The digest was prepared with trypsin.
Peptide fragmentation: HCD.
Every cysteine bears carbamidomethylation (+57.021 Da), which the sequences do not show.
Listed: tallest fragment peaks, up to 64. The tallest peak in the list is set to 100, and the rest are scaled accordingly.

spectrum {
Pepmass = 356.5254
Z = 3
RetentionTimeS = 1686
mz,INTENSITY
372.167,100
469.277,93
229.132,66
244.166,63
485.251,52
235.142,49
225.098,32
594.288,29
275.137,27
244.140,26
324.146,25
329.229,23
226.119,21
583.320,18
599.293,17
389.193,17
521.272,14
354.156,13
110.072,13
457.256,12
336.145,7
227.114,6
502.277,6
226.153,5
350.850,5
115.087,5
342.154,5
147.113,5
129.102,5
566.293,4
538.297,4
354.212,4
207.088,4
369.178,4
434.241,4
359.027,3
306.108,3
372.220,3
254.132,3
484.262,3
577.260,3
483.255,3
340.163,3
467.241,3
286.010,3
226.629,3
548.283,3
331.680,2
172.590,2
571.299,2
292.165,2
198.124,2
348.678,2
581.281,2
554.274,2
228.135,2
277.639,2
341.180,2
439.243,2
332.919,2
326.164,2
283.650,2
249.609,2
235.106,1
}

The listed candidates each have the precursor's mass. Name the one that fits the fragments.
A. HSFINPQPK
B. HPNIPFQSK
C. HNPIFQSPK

It is A, HSFINPQPK.

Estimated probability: 99%
Peak identities: 147.113 (y1); 244.166 (y2); 469.277 (y4); 235.142 (y4(2+)); 583.320 (y5); 292.165 (y5(2+)); 225.098 (b2); 372.167 (b3); 485.251 (b4); 599.293 (b5); 348.678 (b6(2+)); 129.102 (y1-H2O); 354.212 (y3-H2O); 226.629 (y4-NH3(2+)); 566.293 (y5-NH3); 283.650 (y5-NH3(2+)); 207.088 (b2-H2O); 354.156 (b3-H2O); 467.241 (b4-H2O); 581.281 (b5-H2O); 340.163 (b6-NH3(2+)); 457.256 (a4); 571.299 (a5); 350.850 (precursor-NH3(3+)); 198.124 (internal PQ-CO); 226.119 (internal PQ); 228.135 (internal IN); 235.106 (internal SF); 110.072 (imm. H)